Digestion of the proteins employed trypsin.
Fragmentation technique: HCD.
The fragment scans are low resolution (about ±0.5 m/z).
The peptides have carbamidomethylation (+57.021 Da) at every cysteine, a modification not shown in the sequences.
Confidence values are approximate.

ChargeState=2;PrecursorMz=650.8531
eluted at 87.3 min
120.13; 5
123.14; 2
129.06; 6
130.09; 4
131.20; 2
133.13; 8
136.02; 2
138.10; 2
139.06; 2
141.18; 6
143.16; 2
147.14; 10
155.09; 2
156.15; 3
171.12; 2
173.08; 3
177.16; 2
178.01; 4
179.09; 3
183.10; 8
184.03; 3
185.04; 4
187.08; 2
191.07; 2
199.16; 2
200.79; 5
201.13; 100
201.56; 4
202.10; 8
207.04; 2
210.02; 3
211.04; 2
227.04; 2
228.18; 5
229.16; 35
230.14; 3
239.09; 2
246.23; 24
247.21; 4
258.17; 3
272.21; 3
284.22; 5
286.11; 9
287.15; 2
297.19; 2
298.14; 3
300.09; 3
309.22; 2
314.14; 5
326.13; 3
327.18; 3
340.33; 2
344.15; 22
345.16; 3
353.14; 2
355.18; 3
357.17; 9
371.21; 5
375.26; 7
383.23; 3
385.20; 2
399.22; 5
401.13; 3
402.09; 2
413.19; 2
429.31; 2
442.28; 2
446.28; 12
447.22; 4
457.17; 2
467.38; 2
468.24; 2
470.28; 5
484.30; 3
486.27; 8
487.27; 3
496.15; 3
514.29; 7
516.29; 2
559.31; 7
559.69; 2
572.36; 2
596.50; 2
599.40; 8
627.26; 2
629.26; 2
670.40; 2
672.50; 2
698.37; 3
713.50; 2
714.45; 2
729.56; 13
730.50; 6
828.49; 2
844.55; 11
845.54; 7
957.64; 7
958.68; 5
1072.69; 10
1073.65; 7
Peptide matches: {"N[Deamidated]LDLDGIIAEVK": 0.98}
Mods: deamidation on N1 | Formula: C57H97N13O21 | Calculated monoisotopic mass: 1299.6922 Da | Error: -0.4 ppm | Intensity explained: 54% | Precursor neutral mass: 1299.692 Da | Order not fixed by the main ion series: N1-L2
Fragment matches:
| m/z | ion |
|---|---|
| 147.14 | y1 |
| 201.13 | a2 |
| 228.18 | y2-H2O |
| 229.16 | b2 |
| 246.23 | y2 |
| 326.13 | b3-H2O |
| 344.15 | b3 |
| 357.17 | y3-H2O |
| 375.26 | y3 |
| 446.28 | y4 |
| 447.22 | y4 13C |
| 559.31 | y5 |
| 629.26 | b6 |
| 672.50 | y6 |
| 729.56 | y7 |
| 730.50 | y7 13C |
| 844.55 | y8 |
| 845.54 | y8 13C |
| 957.64 | y9 |
| 1072.69 | y10 |
| 1073.65 | y10 13C |